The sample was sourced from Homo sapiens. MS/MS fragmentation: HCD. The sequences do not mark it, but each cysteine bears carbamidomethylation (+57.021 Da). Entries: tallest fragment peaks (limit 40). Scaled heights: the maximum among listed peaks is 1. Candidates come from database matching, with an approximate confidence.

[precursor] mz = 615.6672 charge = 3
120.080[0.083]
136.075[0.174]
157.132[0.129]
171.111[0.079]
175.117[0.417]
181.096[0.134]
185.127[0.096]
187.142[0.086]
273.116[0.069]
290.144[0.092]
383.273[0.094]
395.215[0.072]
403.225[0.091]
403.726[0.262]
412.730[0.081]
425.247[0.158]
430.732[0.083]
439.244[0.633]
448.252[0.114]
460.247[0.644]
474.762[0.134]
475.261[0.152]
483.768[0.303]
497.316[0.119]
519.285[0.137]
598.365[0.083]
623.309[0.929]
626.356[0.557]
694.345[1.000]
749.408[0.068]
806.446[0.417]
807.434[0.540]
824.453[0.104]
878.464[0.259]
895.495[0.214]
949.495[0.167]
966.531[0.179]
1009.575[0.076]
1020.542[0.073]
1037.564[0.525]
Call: RIINEPTAAAIAYGLDR isolated at M+1
Conf.: 90%
Molecular formula: C81H134N24O25; Theoretical neutral mass: 1842.9952 Da; Explained intensity: 95%; Measured neutral mass: 1843.980 Da (M+1 peak); Residues the ladder does not order: R1-I3, P6-T7
Ions assigned:
175.117 y1+
290.144 y2+
403.225 y3+
460.247 y4+
623.309 y5+
694.345 y6+
807.434 y7+
878.464 y8+
949.495 y9+
1020.542 y10+
383.273 b3+
497.316 b4+
626.356 b5+
824.453 b7+
412.730 b7++
895.495 b8+
448.252 b8++
966.531 b9+
483.768 b9++
1037.564 b10+
519.285 b10++
273.116 y2-NH3+
395.215 y7-H2O++
430.732 y8-H2O++
806.446 b7-H2O+
403.726 b7-H2O++
439.244 b8-H2O++
474.762 b9-H2O++
598.365 a5+
1009.575 a10+
157.132 internal-AI-CO
171.111 internal-GL
185.127 internal-AI
136.075 imm. Y
475.261 b9-H2O++ 13C